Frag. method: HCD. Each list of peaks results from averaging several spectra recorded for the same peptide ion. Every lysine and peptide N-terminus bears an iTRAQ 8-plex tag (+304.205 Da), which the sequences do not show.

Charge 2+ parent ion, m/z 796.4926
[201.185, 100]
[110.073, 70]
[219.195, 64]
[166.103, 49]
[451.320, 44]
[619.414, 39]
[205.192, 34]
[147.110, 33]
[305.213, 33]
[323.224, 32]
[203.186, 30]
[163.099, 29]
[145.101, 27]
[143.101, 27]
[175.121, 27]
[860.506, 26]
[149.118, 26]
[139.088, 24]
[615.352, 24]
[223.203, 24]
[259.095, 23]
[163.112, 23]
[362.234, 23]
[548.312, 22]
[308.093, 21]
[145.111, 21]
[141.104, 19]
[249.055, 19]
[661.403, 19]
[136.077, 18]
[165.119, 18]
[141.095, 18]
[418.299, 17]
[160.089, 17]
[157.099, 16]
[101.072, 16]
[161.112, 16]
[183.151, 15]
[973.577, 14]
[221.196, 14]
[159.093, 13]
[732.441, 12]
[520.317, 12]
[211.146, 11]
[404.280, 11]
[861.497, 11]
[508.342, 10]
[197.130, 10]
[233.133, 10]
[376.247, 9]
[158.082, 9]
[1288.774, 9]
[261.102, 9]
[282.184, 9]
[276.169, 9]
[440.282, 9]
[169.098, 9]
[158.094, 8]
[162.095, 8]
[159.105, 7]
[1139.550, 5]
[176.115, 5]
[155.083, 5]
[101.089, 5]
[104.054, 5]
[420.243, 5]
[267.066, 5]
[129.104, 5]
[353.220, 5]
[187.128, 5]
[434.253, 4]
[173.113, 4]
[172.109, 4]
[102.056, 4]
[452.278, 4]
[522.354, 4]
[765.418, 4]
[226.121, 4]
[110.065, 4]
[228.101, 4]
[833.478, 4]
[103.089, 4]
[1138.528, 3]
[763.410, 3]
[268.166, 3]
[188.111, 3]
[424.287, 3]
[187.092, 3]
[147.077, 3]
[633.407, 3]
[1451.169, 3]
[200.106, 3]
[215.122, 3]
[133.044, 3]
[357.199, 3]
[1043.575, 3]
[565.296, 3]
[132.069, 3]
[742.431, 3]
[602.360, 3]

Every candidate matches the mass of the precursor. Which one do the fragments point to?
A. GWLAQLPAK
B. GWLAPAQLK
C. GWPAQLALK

The answer is A. b and y ions matched to peaks: 9 for A, 5 for B and 3 for C.

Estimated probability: 99%
Peak annotations: [(451.320, "y1"), (619.414, "y3"), (305.213, "cleaved tag"), (860.506, "b5"), (362.234, "b1"), (548.312, "b2"), (661.403, "b3"), (101.072, "imm. Q"), (973.577, "b6"), (159.093, "imm. W"), (732.441, "b4"), (520.317, "a2"), (861.497, "b5 M+1"), (522.354, "y2"), (633.407, "a3")]